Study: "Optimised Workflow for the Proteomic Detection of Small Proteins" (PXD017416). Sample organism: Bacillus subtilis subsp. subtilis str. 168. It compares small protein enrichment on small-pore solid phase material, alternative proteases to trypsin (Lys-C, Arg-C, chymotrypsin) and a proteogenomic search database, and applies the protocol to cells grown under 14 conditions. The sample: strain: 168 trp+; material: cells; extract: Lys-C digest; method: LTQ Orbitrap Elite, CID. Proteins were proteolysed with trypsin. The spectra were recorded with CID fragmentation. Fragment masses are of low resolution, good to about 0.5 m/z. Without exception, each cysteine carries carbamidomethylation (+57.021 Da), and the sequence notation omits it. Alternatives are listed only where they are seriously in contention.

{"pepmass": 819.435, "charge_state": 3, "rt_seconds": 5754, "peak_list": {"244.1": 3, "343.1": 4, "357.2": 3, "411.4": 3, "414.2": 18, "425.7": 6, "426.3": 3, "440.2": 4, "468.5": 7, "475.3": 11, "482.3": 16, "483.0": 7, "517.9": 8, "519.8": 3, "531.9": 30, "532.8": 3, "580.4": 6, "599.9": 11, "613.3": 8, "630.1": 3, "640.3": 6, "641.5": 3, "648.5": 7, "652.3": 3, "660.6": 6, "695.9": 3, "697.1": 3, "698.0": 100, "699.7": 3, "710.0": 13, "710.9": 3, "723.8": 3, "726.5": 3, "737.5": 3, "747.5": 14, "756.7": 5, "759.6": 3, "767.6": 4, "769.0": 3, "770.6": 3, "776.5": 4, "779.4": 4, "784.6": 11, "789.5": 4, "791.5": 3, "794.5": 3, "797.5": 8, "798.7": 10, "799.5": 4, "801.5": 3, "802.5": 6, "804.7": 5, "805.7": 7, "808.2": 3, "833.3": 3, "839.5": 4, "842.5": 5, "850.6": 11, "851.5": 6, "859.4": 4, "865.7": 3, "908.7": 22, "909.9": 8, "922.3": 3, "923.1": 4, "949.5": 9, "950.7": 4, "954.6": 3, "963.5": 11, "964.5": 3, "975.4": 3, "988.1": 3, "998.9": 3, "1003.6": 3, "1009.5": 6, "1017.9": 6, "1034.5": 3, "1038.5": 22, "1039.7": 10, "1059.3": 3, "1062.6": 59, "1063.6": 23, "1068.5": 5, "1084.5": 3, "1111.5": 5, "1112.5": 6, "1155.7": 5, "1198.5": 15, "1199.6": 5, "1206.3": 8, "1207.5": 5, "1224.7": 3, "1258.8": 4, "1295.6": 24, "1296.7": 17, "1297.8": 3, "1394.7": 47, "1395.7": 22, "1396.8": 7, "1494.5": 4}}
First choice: IGIRPGQQIVPVCPFTTMANEK, confident, 99%
Modified residues: only the fixed ones | Molecular formula: C108H178N30O31S2 | Calculated mass: 2455.2716 Da | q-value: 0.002 | Source protein: Putative aminopeptidase YtoP (ytoP, O34924) | Location: 151-172 | Protein's organism: Bacillus subtilis | Neutral mass: 2455.283 Da | Stretches of unproven order: I1-R4, P5-Q8, P14-F15, T16-E21
Fragment ions:
b4+: 440.2
b9++: 482.3
b10++: 531.9
b11++: 580.4
y10++: 599.9
y12++: 698.0
b13++: 710.0
y13++: 747.5
y7+: 794.5
b8+: 850.6
b8+ M+1: 851.5
b9+: 963.5
b9+ M+1: 964.5
y9+: 1038.5
b10+: 1062.6
b10+ M+1: 1063.6
b21++: 1155.7
y10+: 1198.5
y10+ M+1: 1199.6
b12+: 1258.8
y12+: 1394.7
y12+ M+1: 1395.7